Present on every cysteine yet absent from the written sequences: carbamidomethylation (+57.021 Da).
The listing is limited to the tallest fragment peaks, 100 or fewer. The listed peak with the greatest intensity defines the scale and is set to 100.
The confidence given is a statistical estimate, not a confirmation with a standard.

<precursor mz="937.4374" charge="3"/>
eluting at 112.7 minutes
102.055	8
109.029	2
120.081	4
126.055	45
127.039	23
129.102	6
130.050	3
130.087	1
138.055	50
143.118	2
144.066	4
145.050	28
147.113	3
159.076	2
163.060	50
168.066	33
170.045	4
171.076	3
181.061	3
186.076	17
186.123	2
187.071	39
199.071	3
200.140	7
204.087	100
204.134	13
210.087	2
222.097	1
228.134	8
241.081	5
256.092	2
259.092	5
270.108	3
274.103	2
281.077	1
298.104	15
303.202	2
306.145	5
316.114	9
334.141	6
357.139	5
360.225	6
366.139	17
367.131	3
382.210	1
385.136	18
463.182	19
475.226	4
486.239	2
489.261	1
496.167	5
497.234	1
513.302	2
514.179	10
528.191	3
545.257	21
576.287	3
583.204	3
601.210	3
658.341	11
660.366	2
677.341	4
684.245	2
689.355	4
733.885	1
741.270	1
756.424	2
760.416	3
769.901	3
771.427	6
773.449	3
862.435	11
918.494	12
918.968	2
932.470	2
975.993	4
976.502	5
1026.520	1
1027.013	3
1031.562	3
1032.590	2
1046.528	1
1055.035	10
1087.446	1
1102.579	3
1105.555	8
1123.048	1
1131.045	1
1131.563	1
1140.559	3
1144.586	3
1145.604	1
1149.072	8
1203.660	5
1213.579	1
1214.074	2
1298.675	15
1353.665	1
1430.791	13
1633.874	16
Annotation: E immonium 102.06, F immonium 120.08, y1-H2O+ 129.10, y1-NH3+ 130.09, oxonium HexNAc fragment 138.06, oxonium HexNAc fragment 144.07, y1+ 147.11, int(EG-CO) 159.08, oxonium HexNAc-2H2O 168.07, oxonium HexNAc-H2O 186.08, y2-H2O+ 186.12, int(EG) 187.07, a2+ 200.14, oxonium HexNAc 204.09, y2+ 204.13, b2+ 228.13, oxonium HexHexNAc 366.14, b4-H2O+ 382.21, b5+ 513.30, oxonium Hex2HexNAc 528.19, y5+ 545.26, y6+ 658.34, b6+ 660.37, b7-NH3+ 756.42, y7+ 771.43, b7+ 773.45, y8+ 918.49, Y2++ 918.97, y11+ 1203.66, Y0+ 1430.79, Y1+ 1633.87
Proposed sequence: NITAIFILPDEGK with an N-glycan of about 1379 Da, composition not settled, taking the precursor as the M+1 isotope peak (0.90)
Measured neutral mass: 2809.290 Da

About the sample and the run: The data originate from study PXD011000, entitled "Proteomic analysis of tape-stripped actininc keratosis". Organism of origin: Homo sapiens. Sample conditions: material: skin stratum corneum (tape strip); clinical group: actinic keratosis lesion. Digestion protease: trypsin. Instrument and fragmentation method: Q Exactive, HCD.